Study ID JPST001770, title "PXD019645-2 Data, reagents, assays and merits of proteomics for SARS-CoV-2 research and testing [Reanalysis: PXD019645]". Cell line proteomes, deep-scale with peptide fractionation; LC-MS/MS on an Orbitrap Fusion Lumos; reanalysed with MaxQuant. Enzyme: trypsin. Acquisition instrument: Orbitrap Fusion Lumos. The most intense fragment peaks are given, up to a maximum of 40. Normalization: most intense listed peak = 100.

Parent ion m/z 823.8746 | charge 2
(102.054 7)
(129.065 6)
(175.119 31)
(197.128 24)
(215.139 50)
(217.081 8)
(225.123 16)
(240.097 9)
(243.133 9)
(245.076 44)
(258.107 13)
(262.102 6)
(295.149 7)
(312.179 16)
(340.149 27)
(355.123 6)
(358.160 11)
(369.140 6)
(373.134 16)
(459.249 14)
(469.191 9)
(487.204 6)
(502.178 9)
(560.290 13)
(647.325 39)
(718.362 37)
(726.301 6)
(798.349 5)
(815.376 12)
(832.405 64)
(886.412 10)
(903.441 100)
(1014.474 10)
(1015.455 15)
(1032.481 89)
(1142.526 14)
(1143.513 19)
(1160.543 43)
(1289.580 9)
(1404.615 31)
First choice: EIDEQEANASTFHR [0.99]
Chemical formula: C68H103N21O27
Precursor mass error: +0.9 ppm
Intensity explained: 93%
Bonds covered: 12 of 13
Stretches of unproven order: E1-I2
Fragment annotation:
102.054	a1
175.119	y1
215.139	a2
217.081	int. DE-CO
225.123	b2-H2O
240.097	int. EQ-H2O
243.133	b2
245.076	int. DE
258.107	int. EQ
295.149	y2-NH3
312.179	y2
340.149	b3-H2O
355.123	int. DEQ-H2O
358.160	b3
373.134	int. DEQ
459.249	y3
469.191	b4-H2O
487.204	b4
502.178	int. DEQE
560.290	y4
647.325	y5
718.362	y6
726.301	b6-H2O
832.405	y7
886.412	y8-NH3
903.441	y8
1014.474	y9-H2O
1015.455	y9-NH3
1032.481	y9
1142.526	y10-H2O
1143.513	y10-NH3
1160.543	y10
1289.580	y11
1404.615	y12